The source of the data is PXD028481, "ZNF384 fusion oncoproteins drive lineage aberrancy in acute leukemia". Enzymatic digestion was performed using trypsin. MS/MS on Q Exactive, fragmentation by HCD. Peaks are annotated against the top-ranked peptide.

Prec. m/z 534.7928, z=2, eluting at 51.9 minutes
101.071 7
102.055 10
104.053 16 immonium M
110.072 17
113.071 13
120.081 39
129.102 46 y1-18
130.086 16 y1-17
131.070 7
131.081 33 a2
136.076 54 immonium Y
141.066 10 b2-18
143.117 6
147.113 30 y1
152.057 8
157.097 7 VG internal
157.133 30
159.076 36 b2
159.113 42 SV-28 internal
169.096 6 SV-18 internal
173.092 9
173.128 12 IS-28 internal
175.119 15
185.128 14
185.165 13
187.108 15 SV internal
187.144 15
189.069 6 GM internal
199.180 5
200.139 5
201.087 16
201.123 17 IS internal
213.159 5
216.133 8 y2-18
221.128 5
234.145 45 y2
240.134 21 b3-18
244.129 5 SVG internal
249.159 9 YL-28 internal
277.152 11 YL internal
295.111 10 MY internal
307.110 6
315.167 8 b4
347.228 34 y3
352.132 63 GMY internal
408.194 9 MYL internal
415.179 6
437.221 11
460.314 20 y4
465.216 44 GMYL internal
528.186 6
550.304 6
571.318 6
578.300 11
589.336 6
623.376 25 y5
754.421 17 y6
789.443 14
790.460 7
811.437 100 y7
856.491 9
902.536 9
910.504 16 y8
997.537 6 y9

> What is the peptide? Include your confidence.
ASVGMYLISK
Confidence: 99%

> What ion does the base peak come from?
m/z: 811.437 | Ion: y7 | Description: the last 7 residues (GMYLISK), charge 1+